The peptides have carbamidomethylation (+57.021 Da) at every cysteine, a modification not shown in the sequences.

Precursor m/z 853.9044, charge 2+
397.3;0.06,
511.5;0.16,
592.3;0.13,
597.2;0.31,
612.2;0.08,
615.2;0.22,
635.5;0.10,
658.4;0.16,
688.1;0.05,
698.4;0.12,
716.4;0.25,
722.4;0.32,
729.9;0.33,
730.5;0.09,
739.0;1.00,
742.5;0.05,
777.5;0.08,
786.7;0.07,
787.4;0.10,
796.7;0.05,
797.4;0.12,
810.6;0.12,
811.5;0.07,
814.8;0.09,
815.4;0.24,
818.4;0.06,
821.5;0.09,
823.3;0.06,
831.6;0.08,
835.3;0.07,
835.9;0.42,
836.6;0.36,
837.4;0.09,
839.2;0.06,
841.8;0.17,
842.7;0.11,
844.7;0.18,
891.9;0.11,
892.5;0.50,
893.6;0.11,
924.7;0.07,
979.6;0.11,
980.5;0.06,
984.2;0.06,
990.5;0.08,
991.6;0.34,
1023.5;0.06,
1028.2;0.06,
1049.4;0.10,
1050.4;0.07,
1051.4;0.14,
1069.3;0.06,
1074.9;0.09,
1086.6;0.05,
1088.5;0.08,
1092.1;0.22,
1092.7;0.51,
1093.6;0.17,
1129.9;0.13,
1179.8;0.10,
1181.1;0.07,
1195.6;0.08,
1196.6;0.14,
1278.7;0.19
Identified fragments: y6 (777.5) | y7 (892.5) | y8 (991.6) | y9 (1092.7) | y10 (1278.7) | y12^2 (739.0) | y13^2 (796.7) | b5 (615.2) | b6 (716.4) | b7 (815.4) | b5-H2O (597.2) | b6-H2O (698.4) | b7-H2O (797.4) | a7 or y13-H2O^2 (787.4) | y7 M+1 (893.6) | y9 M+1 (1093.6)
Candidate: DDPTWTVDLFNSYK[+6.0201]
ID confidence: 99%
Could also be: n/a
Modified residues: a heavy SILAC label on K14
Formula: C72[13C]6H109N17O26
Calculated mass: 1705.7931 Da
Error: +0.7 ppm
Matched intensity: 44%
Backbone bonds with an ion: 7 of 13
From protein: 1,3-beta-glucanosyltransferase GAS1 (GAS1, P22146)
Measured neutral mass: 1705.794 Da

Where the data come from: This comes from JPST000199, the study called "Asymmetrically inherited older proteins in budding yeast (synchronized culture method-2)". This sample is of Saccharomyces cerevisiae origin. Recorded for this sample: run type: fraction series; material: mother cells; time: one synchronized cell cycle from virgin G1 cells; fraction: 1. Digestion enzyme: trypsin. For these measurements the instrument was LTQ Orbitrap. Fragment tolerance: 0.5 m/z.